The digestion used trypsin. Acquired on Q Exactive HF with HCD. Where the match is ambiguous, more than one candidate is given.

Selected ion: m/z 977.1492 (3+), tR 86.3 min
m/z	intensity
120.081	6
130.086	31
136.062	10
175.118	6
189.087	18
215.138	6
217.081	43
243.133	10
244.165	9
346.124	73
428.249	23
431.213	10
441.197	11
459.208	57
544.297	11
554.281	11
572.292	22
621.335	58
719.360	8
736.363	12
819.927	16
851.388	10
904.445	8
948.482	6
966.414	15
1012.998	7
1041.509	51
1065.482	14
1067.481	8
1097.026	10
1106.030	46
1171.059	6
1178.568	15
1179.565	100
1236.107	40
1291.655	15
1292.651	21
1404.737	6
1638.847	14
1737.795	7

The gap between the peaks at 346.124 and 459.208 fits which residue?
Gap 113.084: leucine or isoleucine (L/I), residue mass 113.084.

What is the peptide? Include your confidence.
SEELLFEGEEQPHLLLVDDDPTFTR (prob. 99%)

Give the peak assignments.
1179.565,y20^2
346.124,b3
621.335,y5
459.208,b4
1041.509,y18^2
1106.030,y19^2
217.081,b2
1236.107,y21^2
572.292,b5
1292.651,y22^2
189.087,a2
819.927,y14^2
1178.568,y10
1291.655,y11
966.414,y8
1065.482,y9
1638.847,y14
736.363,y6
544.297,a5
554.281,b5-H2O
441.197,b4-H2O
243.133,internal EL
431.213,a4
1097.026,y19-H2O^2
851.388,y7
719.360,b6
1012.998,y17^2
215.138,internal EL-CO
175.118,y1
1404.737,y12
948.482,y16^2
1171.059,y20-NH3^2
120.081,imm. F

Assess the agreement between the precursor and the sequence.
Error +7.8 ppm vs. calculated m/z 977.1416.

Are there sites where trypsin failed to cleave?
There are none.

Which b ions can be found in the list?
b2, b3, b4, b5 and b6.